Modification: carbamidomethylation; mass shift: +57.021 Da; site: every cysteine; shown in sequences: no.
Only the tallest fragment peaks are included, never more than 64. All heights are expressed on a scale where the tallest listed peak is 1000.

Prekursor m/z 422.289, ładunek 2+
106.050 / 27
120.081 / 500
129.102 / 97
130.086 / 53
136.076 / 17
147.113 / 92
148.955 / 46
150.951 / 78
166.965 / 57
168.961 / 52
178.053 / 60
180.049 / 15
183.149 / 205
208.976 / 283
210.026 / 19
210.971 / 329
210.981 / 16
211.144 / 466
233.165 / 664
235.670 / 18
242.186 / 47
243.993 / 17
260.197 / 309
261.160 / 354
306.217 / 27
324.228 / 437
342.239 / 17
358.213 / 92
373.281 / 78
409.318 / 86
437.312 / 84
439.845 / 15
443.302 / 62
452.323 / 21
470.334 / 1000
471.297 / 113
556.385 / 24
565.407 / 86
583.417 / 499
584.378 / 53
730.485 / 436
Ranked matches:
#1 IFLPLLK, very strong
Modifications: none
Molecular formula: C44H74N8O8
Calculated monoisotopic mass: 842.5630 Da
Intensity explained: 82%
Bond coverage: 6 of 6
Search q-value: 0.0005
Source protein: 3-polyprenyl-4hydroxybenzoate decarboxylase (NAMH_1077, B9LA18)
Residues: 326-332
Neutral mass: 842.563 Da
Fragment assignments:
imm(F)	120.081
y1-H2O	129.102
y1-NH3	130.086
y1	147.113
internal LP-CO	183.149
internal LP	211.144
a2	233.165
y4^2	235.670
y2-H2O	242.186
y2	260.197
b2	261.160
internal LPL	324.228
internal FLP	358.213
y3	373.281
internal LPLL	437.312
a4	443.302
y4-H2O	452.323
y4	470.334
b4	471.297
a5	556.385
y5	583.417
b5	584.378
y6	730.485

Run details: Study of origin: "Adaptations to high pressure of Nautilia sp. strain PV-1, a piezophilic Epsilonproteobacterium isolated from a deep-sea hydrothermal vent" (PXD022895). organism=Nautilia sp. PV-1. Sample conditions: strain: PV-1; material: cells; genome: NZ_CP026530. Proteolytic enzyme: trypsin. These spectra were measured on Q Exactive HF.